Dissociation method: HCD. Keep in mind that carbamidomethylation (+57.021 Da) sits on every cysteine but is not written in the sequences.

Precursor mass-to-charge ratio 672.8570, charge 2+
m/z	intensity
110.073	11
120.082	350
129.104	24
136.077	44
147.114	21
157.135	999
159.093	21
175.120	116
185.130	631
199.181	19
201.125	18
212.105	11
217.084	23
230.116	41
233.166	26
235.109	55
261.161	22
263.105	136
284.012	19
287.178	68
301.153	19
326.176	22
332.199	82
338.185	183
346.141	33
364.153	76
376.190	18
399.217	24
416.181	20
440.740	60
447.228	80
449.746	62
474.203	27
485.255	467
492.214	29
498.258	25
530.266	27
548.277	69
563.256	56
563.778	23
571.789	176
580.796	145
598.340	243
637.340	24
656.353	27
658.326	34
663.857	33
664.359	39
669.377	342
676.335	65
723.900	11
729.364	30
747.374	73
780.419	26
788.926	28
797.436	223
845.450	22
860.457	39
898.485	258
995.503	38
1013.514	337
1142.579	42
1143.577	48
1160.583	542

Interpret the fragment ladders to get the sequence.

The precursor's neutral mass is 1343.699 Da, given m/z 672.8570 and charge 2+.

Here is the y series, read from the C-terminus and starting from water plus a proton (19.018):
y1 175.120: +156.102 = R
y2 338.185: +163.065 = Y
y3 485.255: +147.070 = F
y4 598.340: +113.085 = L/I
y5 669.377: +71.037 = A
y6 797.436: +128.059 = Q
y7 898.485: +101.049 = T
y8 1013.514: +115.029 = D
y9 1160.583: +147.069 = F
Remainder from the last y ion to MH+: 184.12 = a gap (could be A + L/I, in either order)

We read the b series from the N-terminus, starting from a proton (1.007):
b2 185.130: +184.123 = a gap (could be A + L/I, in either order)
b3 332.199: +147.069 = F
b4 447.228: +115.029 = D
b5 548.277: +101.049 = T
b6 676.335: +128.058 = Q
b7 747.374: +71.039 = A
b8 860.457: +113.083 = L/I
MH+ - H2O - last b ion: 466.24 = a stretch of undetermined residues

So far the sequence reads [184.123 Da]FDTQALFYR, with masses in place of the unread parts. Leu and Ile weigh the same, so both are written L.

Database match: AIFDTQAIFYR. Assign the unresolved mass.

184.123 Da is AI, whose residues add up to 184.121.
The whole peptide comes to 1343.687 Da, against 1343.699 measured.

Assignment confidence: high, 99%
Identified fragments: {"120.082": "imm(F)", "136.077": "imm(Y)", "157.135": "a2", "175.120": "y1", "185.130": "b2", "212.105": "internal TQ-H2O", "217.084": "internal DT", "230.116": "internal TQ", "233.166": "internal IF-CO", "235.109": "internal FD-CO", "261.161": "internal IF", "263.105": "internal FD", "301.153": "internal TQA", "332.199": "b3", "338.185": "y2", "346.141": "internal FDT-H2O", "364.153": "internal FDT", "376.190": "internal IFD", "416.181": "internal DTQA", "440.740": "y7-H2O++", "447.228": "b4", "449.746": "y7++", "485.255": "y3", "492.214": "internal FDTQ", "498.258": "y8-H2O++", "530.266": "b5-H2O", "548.277": "b5", "571.789": "y9-H2O++", "580.796": "y9++", "598.340": "y4", "637.340": "y10++", "658.326": "b6-H2O", "663.857": "precursor-H2O++", "664.359": "precursor-H2O++ isotope", "669.377": "y5", "676.335": "b6", "729.364": "b7-H2O", "747.374": "b7", "797.436": "y6", "860.457": "b8", "898.485": "y7", "995.503": "y8-H2O", "1013.514": "y8", "1142.579": "y9-H2O", "1143.577": "y9-H2O isotope", "1160.583": "y9"}